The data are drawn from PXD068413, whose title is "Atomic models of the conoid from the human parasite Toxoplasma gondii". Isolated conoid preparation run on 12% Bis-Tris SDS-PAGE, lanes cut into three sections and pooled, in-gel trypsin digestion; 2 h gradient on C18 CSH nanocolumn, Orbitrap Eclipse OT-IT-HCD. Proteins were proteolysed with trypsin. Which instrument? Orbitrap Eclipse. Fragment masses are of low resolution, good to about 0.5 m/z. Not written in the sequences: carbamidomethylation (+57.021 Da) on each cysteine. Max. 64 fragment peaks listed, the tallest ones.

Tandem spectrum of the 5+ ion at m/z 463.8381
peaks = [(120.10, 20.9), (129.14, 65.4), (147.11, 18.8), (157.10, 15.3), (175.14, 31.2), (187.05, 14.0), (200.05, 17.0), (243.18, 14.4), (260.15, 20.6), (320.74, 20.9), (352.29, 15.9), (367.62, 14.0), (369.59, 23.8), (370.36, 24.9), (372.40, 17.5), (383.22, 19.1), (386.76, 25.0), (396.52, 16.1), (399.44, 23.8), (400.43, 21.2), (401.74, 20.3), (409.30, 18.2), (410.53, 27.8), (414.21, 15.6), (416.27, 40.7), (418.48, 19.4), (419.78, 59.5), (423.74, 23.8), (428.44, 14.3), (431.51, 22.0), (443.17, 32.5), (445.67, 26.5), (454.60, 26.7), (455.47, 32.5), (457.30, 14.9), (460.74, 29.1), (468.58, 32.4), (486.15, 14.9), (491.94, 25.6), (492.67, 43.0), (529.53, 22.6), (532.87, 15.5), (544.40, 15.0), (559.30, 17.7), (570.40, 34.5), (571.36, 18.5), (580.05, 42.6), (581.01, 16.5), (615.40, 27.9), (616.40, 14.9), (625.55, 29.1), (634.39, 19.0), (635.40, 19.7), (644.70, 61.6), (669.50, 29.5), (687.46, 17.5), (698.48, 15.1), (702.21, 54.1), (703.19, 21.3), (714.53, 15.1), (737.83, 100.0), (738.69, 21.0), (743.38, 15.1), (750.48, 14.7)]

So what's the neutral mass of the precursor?
Using (m/z − 1.00728) × 5, the mass is 2314.154 Da.

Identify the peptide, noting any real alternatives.
GRGTADGAGVADETHQGPRPPLR
Match probability: 0.99

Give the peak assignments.
157.10 → y1-H2O
175.14 → y1
243.18 → a3
372.40 → b9^2 or b4
443.17 → b5
457.30 → b11^2
468.58 → y12^3
570.40 → b13-H2O^2
615.40 → b7
616.40 → b7 M+1
644.70 → y11^2 or b20^3
698.48 → b15^2
702.21 → y12^2
737.83 → y13^2
743.38 → b9

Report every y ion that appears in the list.
y1, y12 and y13.

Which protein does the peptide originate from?
Polymorphic pseudokinase ROP5 (ROP5, F2YGR7), residues 104 to 126; the same sequence is also encoded elsewhere (other genes: 3).

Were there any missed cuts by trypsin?
It contains 1, located after R2.